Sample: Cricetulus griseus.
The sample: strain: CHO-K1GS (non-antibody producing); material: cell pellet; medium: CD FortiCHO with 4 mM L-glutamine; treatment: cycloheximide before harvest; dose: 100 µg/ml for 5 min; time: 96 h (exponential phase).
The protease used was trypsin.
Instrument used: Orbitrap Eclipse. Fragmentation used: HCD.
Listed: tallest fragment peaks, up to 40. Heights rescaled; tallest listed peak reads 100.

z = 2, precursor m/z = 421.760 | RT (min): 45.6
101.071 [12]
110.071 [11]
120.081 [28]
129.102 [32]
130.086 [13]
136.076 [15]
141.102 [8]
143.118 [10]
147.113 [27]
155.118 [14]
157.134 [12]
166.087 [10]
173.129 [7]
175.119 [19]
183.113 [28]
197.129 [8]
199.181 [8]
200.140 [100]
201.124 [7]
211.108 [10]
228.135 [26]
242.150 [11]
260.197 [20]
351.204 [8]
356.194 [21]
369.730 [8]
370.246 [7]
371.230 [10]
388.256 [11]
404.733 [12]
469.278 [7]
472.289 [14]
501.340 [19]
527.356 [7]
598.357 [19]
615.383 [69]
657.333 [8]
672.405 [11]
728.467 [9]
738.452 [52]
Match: NLNLQLK
Estimated probability: 0.90
Elemental formula: C37H67N11O11; Bonds covered: 6 of 6; Observed mass: 841.505 Da; Order not fixed by the main ion series: none
Explained peaks:
y1 147.113
y2 260.197
y3 388.256
y4 501.340
y5 615.383
y6 728.467
b2 228.135
y1-H2O 129.102
y1-NH3 130.086
y3-H2O 370.246
y3-NH3 371.230
y5-NH3 598.357
b2-NH3 211.108
a2 200.140
LQ internal 242.150
NLQ internal 356.194
LNLQ internal 469.278
Q immonium 101.071